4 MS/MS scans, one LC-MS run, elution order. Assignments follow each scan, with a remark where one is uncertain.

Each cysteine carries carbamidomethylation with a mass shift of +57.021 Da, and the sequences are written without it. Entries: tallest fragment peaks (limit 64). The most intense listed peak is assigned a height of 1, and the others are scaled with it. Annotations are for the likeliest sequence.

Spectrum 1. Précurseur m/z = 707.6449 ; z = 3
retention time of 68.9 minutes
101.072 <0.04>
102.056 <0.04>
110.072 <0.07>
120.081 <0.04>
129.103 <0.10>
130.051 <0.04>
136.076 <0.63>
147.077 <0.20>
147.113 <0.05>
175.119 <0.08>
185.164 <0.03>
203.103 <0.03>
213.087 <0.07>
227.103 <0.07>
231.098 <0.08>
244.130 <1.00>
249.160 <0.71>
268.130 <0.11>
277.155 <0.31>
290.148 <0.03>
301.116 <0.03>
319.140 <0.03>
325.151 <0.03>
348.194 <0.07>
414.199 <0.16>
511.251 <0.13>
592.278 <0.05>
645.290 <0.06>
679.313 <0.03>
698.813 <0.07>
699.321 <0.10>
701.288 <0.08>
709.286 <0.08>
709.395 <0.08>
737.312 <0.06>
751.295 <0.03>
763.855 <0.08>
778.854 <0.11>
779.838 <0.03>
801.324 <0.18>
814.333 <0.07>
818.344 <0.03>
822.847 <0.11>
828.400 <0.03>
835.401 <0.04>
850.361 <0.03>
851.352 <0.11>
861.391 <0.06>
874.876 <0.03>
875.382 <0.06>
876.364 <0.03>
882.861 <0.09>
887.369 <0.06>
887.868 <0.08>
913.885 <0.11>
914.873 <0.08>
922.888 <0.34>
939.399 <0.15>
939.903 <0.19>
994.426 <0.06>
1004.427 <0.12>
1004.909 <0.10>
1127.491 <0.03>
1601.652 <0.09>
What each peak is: 147.077 y1 +Q, 244.130 y2 +P, 994.426 y9, 822.847 y14++, 887.369 y15++ +E, 922.888 y16++ +A, 1004.427 y17++ +Y, 277.155 b2 +LY, 348.194 b3 +A, 1127.491 b9, 874.876 b15++, 939.399 b16++ +E, 130.051 y1-NH3, 227.103 y2-NH3, 814.333 y14-NH3++, 913.885 y16-H2O++, 249.160 a2, 213.087 internal DP, 101.072 imm(Q), 102.056 imm(E), 110.072 imm(H), 136.076 imm(Y), 875.382 b15++ 13C, 887.868 y15++ 13C, 939.903 b16++ 13C
Candidate peptides:
  LYAESYERDPSGHDQEPQ: fairly confident, 90%
Modifications: none
From protein: Phosphoglucomutase-like protein 5 (PGM5, Q15124)

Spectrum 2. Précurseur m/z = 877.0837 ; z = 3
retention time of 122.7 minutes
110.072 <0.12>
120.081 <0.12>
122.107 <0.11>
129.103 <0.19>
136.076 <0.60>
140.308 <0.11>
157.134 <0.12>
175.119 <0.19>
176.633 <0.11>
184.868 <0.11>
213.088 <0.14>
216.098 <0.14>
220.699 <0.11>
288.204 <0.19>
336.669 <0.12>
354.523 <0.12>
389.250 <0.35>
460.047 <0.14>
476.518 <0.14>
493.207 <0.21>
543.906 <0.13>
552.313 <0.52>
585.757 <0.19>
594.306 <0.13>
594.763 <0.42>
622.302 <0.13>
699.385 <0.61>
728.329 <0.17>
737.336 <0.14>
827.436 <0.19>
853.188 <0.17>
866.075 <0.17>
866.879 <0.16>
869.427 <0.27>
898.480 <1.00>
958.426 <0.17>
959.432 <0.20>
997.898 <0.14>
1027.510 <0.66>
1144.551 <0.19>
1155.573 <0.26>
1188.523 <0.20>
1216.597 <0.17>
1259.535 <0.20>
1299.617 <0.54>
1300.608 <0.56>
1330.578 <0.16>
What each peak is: 175.119 y1 +R, 288.204 y2 +L, 389.250 y3 +T, 552.313 y4 +Y, 699.385 y5 +F, 827.436 y6 +Q, 898.480 y7 +A, 1027.510 y8 +E, 1155.573 y9 +Q, 1299.617 y11 +GS, 958.426 b8, 1188.523 b10 +TE, 594.763 b10++, 1259.535 b11 +A, 1330.578 b12 +A, 585.757 b10-H2O++, 157.134 a2, 216.098 internal SQ, 110.072 imm(H), 120.081 imm(F), 136.076 imm(Y), 959.432 b8 13C
Candidate peptides:
  ALN[Deamidated]HTEQYTEAAGSQEAQFYTLR: tentative, 55%
  ALNHTEQ[Deamidated]YTEAAGSQEAQFYTLR: tentative, 40%
The peaks do not settle the modification site.
From protein: Xaa-Arg dipeptidase (PM20D2, Q8IYS1)

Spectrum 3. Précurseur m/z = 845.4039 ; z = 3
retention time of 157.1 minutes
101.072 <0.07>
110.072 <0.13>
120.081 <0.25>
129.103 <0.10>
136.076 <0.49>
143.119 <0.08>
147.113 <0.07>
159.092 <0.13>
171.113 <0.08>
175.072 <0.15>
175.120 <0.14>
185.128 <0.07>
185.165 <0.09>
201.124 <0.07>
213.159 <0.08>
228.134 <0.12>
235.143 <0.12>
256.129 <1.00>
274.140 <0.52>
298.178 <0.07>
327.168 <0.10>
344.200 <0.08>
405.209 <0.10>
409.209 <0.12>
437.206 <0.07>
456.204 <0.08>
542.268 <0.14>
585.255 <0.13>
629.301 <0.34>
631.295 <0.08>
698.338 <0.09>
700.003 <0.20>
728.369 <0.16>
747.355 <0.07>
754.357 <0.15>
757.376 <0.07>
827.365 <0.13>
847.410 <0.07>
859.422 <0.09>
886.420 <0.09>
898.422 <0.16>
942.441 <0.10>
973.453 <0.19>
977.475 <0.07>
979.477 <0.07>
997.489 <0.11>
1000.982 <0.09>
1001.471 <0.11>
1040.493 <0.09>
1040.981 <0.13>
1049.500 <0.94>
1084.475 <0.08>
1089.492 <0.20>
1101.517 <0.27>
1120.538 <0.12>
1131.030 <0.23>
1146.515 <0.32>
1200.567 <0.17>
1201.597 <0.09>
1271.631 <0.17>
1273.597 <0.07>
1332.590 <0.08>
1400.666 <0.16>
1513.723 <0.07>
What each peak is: 175.120 y1 +R, 405.209 y3 +TE, 542.268 y4 +H, 629.301 y5 +S, 728.369 y6 +V, 859.422 y7 +M, 973.453 y8 +N, 1101.517 y9 +Q, 1200.567 y10 +V, 1271.631 y11 +A, 1400.666 y12 +E, 757.376 y13++ +L, 886.420 y15++ +EE, 1000.982 y17++ +TQ, 1049.500 y18++ +P, 1131.030 y19++ +Y, 754.357 y19+++, 175.072 b2 +SS, 274.140 b3 +V, 437.206 b4 +Y, 1084.475 y9-NH3, 1040.493 y18-H2O++, 1040.981 y18-NH3++, 256.129 b3-H2O, 409.209 a4, 143.119 internal AV-CO, 171.113 internal AV, 228.134 internal VQ, 327.168 internal PTQ, 585.255 internal PTQEE, 698.338 internal PTQEEL, 101.072 imm(Q), 110.072 imm(H), 136.076 imm(Y)
Candidate peptides:
  SSVYPTQEELEAVQNMVSHTER: confident, 99%
Modifications: none
From protein: Interleukin enhancer-binding factor 3 (ILF3, Q12906)

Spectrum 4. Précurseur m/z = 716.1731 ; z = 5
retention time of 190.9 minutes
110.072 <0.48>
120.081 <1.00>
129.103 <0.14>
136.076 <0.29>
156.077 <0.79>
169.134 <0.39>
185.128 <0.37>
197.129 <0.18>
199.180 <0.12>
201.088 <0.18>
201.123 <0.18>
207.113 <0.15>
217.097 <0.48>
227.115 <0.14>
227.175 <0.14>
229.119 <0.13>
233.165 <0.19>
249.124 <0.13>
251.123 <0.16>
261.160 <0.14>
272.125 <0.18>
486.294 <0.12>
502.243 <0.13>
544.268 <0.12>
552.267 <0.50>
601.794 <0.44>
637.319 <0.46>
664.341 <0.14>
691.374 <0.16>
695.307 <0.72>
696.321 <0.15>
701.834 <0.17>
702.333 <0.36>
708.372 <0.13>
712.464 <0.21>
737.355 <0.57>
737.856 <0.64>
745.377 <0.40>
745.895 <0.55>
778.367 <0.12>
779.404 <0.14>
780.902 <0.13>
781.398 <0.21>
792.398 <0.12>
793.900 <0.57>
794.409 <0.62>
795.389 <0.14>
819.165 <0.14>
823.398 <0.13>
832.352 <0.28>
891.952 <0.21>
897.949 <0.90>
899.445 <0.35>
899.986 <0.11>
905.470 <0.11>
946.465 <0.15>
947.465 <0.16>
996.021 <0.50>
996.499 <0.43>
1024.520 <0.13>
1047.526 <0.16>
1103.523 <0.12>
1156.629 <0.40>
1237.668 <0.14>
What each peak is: 156.077 y1 +H, 227.115 y2 +A, 695.307 y6, 1103.523 y10, 552.267 y10++, 601.794 y11++ +V, 637.319 y12++ +A, 701.834 y13++ +E, 737.355 y14++ +A, 793.900 y15++ +L, 891.952 y17++ +PV, 905.470 y25+++, 897.949 b16++, 946.465 b17++ +P, 996.021 b18++ +V, 664.341 b18+++, 792.398 b22+++, 1237.668 b23++ +V, 217.097 b2-H2O, 207.113 a2, 169.134 internal PV-CO, 185.128 internal LA, 197.129 internal PV, 201.088 internal AE, 201.123 internal LS, 233.165 internal LF-CO, 261.160 internal LF, 272.125 internal AEA, 110.072 imm(H), 120.081 imm(F), 737.856 y14++ 13C
Candidate peptides:
  FSAPLFLSHPHFLNADPVLAEAVTGLHPNQEAH: fairly confident, 90%
Modifications: none
From protein: Scavenger receptor class B member 1 (SCARB1, Q8WTV0)

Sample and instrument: The sample was obtained from Homo sapiens. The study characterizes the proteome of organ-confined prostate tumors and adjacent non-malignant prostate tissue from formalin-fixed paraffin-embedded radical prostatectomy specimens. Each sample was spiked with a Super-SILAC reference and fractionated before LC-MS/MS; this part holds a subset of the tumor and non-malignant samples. Conditions of this sample: material: prostate tissue (FFPE radical prostatectomy); extract: whole cell protein extract, SAX fractionated; method: Super-SILAC spike-in reference, Q Exactive. The peptide ions were fragmented by HCD.